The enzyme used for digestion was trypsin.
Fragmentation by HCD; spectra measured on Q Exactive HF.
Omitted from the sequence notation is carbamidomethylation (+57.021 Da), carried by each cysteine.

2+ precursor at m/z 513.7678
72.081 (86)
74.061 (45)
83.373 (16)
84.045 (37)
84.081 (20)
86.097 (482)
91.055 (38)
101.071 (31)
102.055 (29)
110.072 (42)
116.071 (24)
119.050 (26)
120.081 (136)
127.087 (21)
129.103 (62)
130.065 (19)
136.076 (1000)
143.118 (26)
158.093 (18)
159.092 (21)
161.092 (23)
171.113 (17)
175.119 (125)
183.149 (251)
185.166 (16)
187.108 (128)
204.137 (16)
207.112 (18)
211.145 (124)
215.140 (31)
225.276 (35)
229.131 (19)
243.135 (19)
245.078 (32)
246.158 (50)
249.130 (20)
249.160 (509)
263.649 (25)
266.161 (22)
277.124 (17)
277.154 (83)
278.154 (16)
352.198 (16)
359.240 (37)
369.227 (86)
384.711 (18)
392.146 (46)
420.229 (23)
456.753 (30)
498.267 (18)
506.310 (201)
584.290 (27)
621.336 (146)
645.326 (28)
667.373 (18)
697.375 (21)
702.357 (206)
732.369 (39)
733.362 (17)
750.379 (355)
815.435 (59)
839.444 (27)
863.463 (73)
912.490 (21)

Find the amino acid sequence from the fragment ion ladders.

For precursor m/z 513.7678 and charge 2+: neutral mass 1025.521 Da.

y series, C-terminal end first, starting from the mass of water plus a proton (19.018):
y1 175.119: +156.101 = R
y2 246.158: +71.039 = A
y3 359.240: +113.082 = L/I
y4 506.310: +147.070 = F
y5 621.336: +115.026 = D
y6 750.379: +129.043 = E
y7 863.463: +113.084 = L/I
Gap between the last y ion and the whole peptide (MH+): 163.07 = Y

Assigned peptide YLEDFIAR, theoretical mass 1025.518 Da. Telling L from I takes more than these masses.

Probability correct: 99%
Assigned peaks: immonium Y (136.076); a2 (249.160); immonium L/I (86.097); y6 (750.379); y4 (506.310); y5 (621.336); immonium F (120.081); y1 (175.119); b2 (277.154); y7 (863.463); y2 (246.158); internal EDF (392.146); y6-18 (732.369); immonium E-18 (84.045); y3 (359.240); internal ED (245.078); internal LE-28 (215.140); immonium E (102.055); internal LE (243.135); y2-17 (229.131); y1-17 (158.093)